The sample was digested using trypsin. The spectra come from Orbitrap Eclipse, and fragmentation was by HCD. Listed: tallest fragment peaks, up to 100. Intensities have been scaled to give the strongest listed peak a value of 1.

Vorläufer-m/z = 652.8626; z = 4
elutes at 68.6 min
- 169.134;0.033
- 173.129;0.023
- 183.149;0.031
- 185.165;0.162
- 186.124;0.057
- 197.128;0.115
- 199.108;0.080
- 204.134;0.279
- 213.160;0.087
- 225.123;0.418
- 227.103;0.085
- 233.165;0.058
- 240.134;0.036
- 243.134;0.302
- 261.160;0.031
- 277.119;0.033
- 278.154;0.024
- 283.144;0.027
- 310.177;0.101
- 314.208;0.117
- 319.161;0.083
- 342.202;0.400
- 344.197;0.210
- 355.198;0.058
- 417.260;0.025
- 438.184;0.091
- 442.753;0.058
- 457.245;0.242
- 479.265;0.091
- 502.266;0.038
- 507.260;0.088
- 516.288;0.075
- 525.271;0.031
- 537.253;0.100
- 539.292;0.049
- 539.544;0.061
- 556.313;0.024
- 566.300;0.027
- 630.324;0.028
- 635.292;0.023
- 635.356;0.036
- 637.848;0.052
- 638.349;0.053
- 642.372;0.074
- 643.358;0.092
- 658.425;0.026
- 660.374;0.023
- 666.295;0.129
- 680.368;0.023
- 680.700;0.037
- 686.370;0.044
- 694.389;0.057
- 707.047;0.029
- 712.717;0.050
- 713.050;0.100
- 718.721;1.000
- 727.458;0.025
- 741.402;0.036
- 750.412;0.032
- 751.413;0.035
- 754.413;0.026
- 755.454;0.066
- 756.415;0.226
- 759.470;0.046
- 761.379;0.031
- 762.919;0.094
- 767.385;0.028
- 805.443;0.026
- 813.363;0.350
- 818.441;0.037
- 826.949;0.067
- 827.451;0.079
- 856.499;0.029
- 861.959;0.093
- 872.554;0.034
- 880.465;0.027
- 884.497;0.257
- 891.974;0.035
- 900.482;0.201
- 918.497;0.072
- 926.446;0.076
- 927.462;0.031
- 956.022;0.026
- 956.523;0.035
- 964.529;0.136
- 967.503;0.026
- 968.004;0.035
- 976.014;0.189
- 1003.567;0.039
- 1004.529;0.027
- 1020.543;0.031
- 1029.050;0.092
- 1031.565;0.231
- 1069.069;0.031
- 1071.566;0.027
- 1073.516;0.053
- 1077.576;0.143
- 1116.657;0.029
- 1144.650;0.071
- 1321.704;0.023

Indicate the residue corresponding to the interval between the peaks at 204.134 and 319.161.
The interval measures 115.027 and matches aspartate (D), residue mass 115.027.

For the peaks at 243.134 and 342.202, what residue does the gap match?
The distance between the peaks is 99.068, which fits the residue mass of valine (V), 99.068.

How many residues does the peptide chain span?
Length: 22 residues.

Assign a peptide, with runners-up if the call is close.
1) (ac)-SLVIPEKFQHILRIMNTNIDGK (confidence 99%)

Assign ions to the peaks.
y2 +GK (204.134); y3 +D (319.161); y7 (761.379); y11²⁺ (637.848); y12²⁺ +I (694.389); y13²⁺ +H (762.919); y14²⁺ +Q (826.949); y15²⁺ +F (900.482); y16²⁺ +K (964.529); y16³⁺ (643.358); y17²⁺ +E (1029.050); y17³⁺ (686.370); y18²⁺ +P (1077.576); y18³⁺ (718.721); y19³⁺ +I (756.415); b2 +(ac)-SL (243.134); b3 +V (342.202); y2-H2O (186.124); y13-NH3²⁺ (754.413); y14-NH3²⁺ (818.441); y15-NH3²⁺ (891.974); y16-NH3²⁺ (956.022); y17-NH3²⁺ (1020.543); y18-NH3²⁺ (1069.069); b2-H2O (225.123); a3 (314.208); internal LV-CO (185.165); internal PE-CO (199.108); internal LV (213.160); internal PE (227.103); internal PEK (355.198); internal PEKF (502.266); internal PEKFQ (630.324); internal PEKFQH (767.385); y11²⁺ 13C (638.349); y14²⁺ 13C (827.451); y16-NH3²⁺ 13C (956.523)
Apparently also in the isolation window: FLRPQLEFIFEVC(cam)MK, 3+, precursor 653.01. Ions: b2 (261.160); y2 (278.154); b3 (417.260); y3 (438.184); y4 (537.253); b5 (642.372); y5 (666.295); b6 (755.454); y6 (813.363); b7 (884.497); y7 (926.446); b8 (1031.565); y8 (1073.516); b9 (1144.650)